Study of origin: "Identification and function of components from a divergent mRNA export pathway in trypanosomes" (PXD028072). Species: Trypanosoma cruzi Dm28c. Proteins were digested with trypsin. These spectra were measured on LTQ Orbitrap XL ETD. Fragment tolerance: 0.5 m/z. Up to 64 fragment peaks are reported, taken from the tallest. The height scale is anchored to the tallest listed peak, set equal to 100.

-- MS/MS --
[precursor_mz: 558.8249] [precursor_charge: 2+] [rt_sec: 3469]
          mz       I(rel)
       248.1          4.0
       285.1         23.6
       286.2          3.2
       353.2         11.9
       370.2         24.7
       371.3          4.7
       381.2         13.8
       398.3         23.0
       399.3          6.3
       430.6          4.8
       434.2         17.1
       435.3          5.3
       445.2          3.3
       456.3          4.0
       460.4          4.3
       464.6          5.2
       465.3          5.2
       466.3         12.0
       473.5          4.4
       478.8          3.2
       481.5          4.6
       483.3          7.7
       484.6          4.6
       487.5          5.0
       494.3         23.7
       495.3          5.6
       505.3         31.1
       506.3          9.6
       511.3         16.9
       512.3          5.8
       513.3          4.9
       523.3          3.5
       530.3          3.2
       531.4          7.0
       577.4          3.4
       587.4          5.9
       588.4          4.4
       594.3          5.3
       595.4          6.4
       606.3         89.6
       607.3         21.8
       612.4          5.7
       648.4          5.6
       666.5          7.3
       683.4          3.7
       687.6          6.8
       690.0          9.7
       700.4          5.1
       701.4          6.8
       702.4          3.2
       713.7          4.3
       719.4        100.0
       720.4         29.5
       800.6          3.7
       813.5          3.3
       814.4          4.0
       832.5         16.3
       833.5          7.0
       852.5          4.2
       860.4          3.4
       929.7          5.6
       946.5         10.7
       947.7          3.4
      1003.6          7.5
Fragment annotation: 719.4: y6, 606.3: y5, 505.3: y4, 720.4: y6 iso1, 370.2: a4, 494.3: b5-17, 285.1: b3, 398.3: b4, 607.3: y5 iso1, 434.2: y3, 511.3: b5, 832.5: y7, 381.2: b4-17, 946.5: y8, 506.3: y4 iso1, 483.3: a5, 1003.6: y9, 666.5: b7-17, 833.5: y7 iso1, 701.4: y6-18, 595.4: b6-17, 399.3: b4 iso1, 512.3: b5 iso1, 612.4: b6, 495.3: b5-17 iso1, 594.3: b6-18, 435.3: y3 iso1, 852.5: b8-17, 248.1: y2, 814.4: y7-18, 683.4: b7, 947.7: y8 iso1
Call: LGNLLTAWTK
Assignment confidence: 0.99
Formula: C52H85N13O14
Calculated monoisotopic mass: 1115.6339 Da
Matched intensity: 77%
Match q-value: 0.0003
Taxon: Trypanosoma cruzi
Neutral mass: 1115.635 Da
Order not fixed by the main ion series: T9-K10